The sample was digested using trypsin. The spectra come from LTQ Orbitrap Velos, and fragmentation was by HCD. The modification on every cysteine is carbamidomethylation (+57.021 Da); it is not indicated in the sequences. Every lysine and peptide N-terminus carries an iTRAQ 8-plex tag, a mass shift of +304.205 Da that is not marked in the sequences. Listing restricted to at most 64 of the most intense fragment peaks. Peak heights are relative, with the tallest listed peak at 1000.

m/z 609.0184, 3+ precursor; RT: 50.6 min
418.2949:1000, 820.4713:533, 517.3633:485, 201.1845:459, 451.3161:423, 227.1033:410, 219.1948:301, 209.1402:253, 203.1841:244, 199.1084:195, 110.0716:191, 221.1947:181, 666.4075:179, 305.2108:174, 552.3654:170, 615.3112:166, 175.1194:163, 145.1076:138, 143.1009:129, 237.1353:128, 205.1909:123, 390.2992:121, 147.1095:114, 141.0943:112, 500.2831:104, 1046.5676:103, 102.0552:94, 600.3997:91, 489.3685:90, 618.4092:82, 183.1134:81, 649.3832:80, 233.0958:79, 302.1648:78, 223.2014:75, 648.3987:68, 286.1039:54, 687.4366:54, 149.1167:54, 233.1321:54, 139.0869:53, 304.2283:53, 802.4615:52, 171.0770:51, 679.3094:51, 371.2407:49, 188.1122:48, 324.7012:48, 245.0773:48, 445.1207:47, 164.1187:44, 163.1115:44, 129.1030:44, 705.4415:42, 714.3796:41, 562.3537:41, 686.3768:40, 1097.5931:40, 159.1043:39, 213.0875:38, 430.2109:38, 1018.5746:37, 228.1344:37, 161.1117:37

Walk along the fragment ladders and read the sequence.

The neutral mass of the precursor (m/z 609.0184, 3+) is 1824.033 Da.

y series, read from the C-terminus, beginning at water plus a proton (19.018):
y1 451.3161: +432.2983 = K(+304.21)
y2 552.3654: +101.0493 = T
y3 666.4075: +114.0421 = N
From the end of the y ladder to the whole peptide (MH+): 1158.63 = residues not identified by this step

The b ladder begins at 1.007 (a proton) and is read from the N-terminus:
b1 418.2949: +417.2876 = L/I with the terminal +304.21
b2 517.3633: +99.0684 = V
b3 618.4092: +101.0459 = T
b4 705.4415: +87.0323 = S
b5 820.4713: +115.0298 = D
b7 1046.5676: +226.0963 = possibly E + P

The complement of y 666.4075 lies 113.07 from b 1046.5676: L/I

Putting the steps together: LVTSD[226.0963 Da]LNTK. This is not a full sequence. Mass does not tell L from I, so L stands for either.

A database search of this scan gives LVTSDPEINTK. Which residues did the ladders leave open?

Gap 226.0963 -> PE (226.095)
Calculated mass 1824.045 Da; observed 1824.033 Da.

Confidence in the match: secure
Fragment annotation:
mz,ion
102.0552,imm(E)
199.1084,PE-CO internal
213.0875,DP internal
227.1033,PE internal
228.1344,IN internal
305.2108,cleaved tag
324.7012,y3-H2O^2+
390.2992,a1
418.2949,b1
451.3161,y1
489.3685,a2
517.3633,b2
552.3654,y2
600.3997,b3-H2O
618.4092,b3
648.3987,y3-H2O
649.3832,y3-NH3
666.4075,y3
687.4366,b4-H2O
705.4415,b4
802.4615,b5-H2O
820.4713,b5
1018.5746,a7
1046.5676,b7